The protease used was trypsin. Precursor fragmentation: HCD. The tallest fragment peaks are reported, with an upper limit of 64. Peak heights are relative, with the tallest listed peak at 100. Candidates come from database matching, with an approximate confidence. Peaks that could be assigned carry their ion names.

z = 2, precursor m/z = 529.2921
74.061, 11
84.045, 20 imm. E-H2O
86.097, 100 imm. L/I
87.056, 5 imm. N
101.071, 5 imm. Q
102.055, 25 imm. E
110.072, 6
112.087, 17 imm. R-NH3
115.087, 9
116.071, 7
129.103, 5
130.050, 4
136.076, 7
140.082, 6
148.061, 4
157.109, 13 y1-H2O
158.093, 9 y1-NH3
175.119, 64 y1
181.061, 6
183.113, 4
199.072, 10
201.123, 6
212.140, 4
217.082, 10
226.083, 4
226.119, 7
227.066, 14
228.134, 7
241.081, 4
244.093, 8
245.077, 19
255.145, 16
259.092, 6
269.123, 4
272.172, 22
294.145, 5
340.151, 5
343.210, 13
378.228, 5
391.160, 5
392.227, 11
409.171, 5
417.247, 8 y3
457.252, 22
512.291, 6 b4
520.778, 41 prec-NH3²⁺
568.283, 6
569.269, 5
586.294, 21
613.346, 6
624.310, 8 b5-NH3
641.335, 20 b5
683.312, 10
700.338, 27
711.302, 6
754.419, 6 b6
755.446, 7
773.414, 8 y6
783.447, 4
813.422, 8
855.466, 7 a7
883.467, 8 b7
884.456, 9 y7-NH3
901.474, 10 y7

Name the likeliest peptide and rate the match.
RQLNEIER, 99%

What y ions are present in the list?
y1, y3, y6 and y7.